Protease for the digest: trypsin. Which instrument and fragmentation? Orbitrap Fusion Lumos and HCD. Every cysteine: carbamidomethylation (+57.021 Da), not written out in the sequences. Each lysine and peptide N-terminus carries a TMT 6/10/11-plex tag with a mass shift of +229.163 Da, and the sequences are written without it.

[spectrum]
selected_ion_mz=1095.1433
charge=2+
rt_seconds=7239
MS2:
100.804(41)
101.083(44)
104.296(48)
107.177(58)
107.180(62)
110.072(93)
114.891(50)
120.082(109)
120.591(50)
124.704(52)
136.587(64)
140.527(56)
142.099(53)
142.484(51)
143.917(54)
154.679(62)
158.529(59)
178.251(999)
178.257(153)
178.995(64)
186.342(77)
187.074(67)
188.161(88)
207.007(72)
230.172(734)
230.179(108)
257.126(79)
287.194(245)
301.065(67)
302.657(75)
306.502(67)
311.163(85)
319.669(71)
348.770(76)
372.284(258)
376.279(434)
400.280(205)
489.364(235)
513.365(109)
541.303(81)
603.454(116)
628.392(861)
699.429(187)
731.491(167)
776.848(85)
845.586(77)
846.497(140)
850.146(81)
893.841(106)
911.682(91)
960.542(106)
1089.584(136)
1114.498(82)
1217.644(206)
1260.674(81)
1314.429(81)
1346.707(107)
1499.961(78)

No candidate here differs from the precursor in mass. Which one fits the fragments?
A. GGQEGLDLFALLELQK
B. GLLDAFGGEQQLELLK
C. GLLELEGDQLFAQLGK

Answer: B

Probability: 0.99
Fragment annotation:
  628.392 b4
  230.172 cleaved tag
  376.279 y1
  372.284 a2
  287.194 b1
  489.364 y2
  1217.644 b10
  400.280 b2
  699.429 b5
  731.491 y4
  846.497 b6
  1089.584 b9
  513.365 b3
  120.082 imm. F
  960.542 b8
  257.126 int. QQ
  187.074 int. DA